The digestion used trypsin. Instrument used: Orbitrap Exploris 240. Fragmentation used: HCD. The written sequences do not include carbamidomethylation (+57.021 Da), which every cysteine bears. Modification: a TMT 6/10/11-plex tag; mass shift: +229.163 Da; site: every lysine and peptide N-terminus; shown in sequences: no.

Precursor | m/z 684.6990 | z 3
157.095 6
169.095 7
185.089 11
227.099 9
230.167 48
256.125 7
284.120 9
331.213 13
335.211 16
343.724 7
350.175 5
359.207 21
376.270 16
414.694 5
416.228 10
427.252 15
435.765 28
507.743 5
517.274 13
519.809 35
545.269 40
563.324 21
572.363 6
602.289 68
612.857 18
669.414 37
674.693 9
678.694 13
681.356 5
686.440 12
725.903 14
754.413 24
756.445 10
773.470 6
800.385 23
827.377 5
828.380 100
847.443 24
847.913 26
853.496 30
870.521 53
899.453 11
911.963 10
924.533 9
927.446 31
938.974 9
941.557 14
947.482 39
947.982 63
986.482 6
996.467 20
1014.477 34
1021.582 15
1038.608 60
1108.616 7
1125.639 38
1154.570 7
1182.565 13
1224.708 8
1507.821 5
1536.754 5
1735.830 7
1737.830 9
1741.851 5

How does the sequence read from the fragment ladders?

In neutral form, the 3+ precursor at m/z 684.6990 has a mass of 2051.075 Da.

y series from the C-terminal end, starting value H2O + H+ (19.018):
y1 376.270: +357.252 = K(+229.16)
y 686.440: +310.170 = unidentified residues
y 773.470: +87.030 = S
y 870.521: +97.051 = P
y 941.557: +71.036 = A
y 1038.608: +97.051 = P
y 1125.639: +87.031 = S
y 1224.708: +99.069 = V
y 1507.821: +283.113 = perhaps P + W (order unknown)
Difference between MH+ and the last y ion: 544.26 = unidentified residues

We read the b series from the N-terminus, starting from a proton (1.007):
b1 359.207: +358.200 = E with the terminal +229.16
b2 416.228: +57.021 = G
b3 545.269: +129.041 = E
b4 602.289: +57.020 = G
b6 828.380: +226.091 = perhaps E + P (order unknown)
b7 927.446: +99.066 = V
b8 1014.477: +87.031 = S
b10 1182.565: +168.088 = perhaps A + P (order unknown)

These singly charged ions give only part of the sequence: EGEG<226.091>VSPAPS<310.170>K.

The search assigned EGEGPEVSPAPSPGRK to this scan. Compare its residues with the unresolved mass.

The gap of 226.091 is PE, calculated 226.095.
The gap of 310.170 is PGR, calculated 310.175.
The whole peptide comes to 2051.105 Da, against 2051.075 measured.

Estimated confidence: near certain, 99%
Fragment ions:
376.270,y1
686.440,y4
343.724,y4 2+
773.470,y5
870.521,y6
435.765,y6 2+
941.557,y7
1038.608,y8
519.809,y8 2+
1125.639,y9
563.324,y9 2+
1224.708,y10
612.857,y10 2+
725.903,y12 2+
1507.821,y13
754.413,y13 2+
847.443,y15 2+
359.207,b1
416.228,b2
545.269,b3
602.289,b4
828.380,b6
927.446,b7
1014.477,b8
1182.565,b10
572.363,y3-NH3
669.414,y4-NH3
335.211,y4-NH3 2+
756.445,y5-NH3
853.496,y6-NH3
427.252,y6-NH3 2+
924.533,y7-NH3
1021.582,y8-NH3
1108.616,y9-NH3
996.467,b8-H2O
331.213,a1
517.274,a3
800.385,a6
899.453,a7
986.482,a8
1154.570,a10
678.694,prec-H2O 3+
157.095,internal-SP-CO
169.095,internal-PA
185.089,internal-SP
227.099,internal-PE
256.125,internal-SPA
284.120,internal-EGP
230.167,cleaved tag